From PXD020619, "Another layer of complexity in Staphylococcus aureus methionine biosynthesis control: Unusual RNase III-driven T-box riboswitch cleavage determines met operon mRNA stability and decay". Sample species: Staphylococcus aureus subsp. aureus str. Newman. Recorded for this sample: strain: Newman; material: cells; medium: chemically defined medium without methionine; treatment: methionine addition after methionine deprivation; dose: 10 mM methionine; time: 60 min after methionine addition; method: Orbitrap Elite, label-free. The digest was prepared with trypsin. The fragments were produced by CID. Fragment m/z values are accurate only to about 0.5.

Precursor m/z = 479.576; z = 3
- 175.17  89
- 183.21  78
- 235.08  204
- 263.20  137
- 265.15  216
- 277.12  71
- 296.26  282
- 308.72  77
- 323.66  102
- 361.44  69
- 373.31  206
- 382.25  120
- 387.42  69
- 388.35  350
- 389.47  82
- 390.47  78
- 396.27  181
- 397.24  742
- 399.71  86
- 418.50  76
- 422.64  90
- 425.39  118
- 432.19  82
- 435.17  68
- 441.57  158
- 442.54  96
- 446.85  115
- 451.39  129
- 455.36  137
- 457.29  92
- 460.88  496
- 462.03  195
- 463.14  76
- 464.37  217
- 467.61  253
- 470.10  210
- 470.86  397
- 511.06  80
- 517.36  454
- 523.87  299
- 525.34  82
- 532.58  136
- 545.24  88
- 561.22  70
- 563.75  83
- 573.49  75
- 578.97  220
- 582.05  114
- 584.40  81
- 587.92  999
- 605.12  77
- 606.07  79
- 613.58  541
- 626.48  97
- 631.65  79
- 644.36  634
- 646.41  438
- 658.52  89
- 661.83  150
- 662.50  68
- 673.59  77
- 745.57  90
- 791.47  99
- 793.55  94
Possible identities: {"DFKPGVFEENVR": "99%"}
Monoisotopic mass: 1435.7096 Da; Matched intensity: 48%; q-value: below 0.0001; Protein's organism: Staphylococcus aureus; Observed mass: 1435.706 Da
Peak labels: y1 at 175.17, y3 at 388.35, y4 at 517.36, y5 at 646.41, y6 at 793.55, y6^2+ at 397.24, y7^2+ at 446.85, y9^2+ at 523.87, y10^2+ at 587.92, b2 at 263.20, b6 at 644.36, b7 at 791.47, b7^2+ at 396.27, b8^2+ at 460.88, b9^2+ at 525.34, b3-H2O at 373.31, b7-H2O^2+ at 387.42, b10-H2O^2+ at 573.49, y3 isotope at 389.47